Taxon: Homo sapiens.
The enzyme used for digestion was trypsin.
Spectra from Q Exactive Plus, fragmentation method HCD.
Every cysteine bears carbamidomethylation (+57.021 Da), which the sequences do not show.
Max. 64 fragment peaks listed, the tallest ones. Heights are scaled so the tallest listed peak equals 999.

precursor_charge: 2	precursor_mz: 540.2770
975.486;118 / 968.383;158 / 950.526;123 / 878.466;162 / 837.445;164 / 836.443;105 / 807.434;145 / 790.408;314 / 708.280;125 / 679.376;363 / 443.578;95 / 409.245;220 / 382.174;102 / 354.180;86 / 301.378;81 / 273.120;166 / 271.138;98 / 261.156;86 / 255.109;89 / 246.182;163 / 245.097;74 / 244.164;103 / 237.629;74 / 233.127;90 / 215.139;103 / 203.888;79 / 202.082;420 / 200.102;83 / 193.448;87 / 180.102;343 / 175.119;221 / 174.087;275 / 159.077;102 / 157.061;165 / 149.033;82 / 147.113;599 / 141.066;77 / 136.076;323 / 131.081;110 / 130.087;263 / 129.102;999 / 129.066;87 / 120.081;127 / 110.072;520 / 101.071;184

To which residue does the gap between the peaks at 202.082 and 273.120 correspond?
The gap is 71.038, which matches alanine (A), residue mass 71.037.

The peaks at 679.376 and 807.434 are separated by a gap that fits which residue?
The two peaks differ by 128.058; this matches glutamine (Q), residue mass 128.059.

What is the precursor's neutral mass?
In daltons, 1078.539, from (m/z − 1.00728) × 2.

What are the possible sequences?
#1 NSAQGNVYVK (confidence 99%)

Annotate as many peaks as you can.
* 101.071 = imm Q
* 129.102 = y1-18
* 130.087 = y1-17
* 131.081 = internal-SA-28
* 136.076 = imm Y
* 141.066 = internal-SA-18
* 147.113 = y1
* 159.077 = internal-SA
* 174.087 = a2
* 200.102 = internal-AQ
* 202.082 = b2
* 246.182 = y2
* 255.109 = b3-18
* 271.138 = internal-GNV
* 273.120 = b3
* 409.245 = y3
* 679.376 = y6
* 790.408 = y7-17
* 807.434 = y7
* 878.466 = y8

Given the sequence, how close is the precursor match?
Calculation gives m/z 540.2776, hence an error of -1.2 ppm.

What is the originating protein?
RNA-binding protein 39 (RBM39, Q14498), residues 468 to 477.

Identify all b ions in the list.
b2 and b3.

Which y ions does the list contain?
y1, y2, y3, y6, y7 and y8.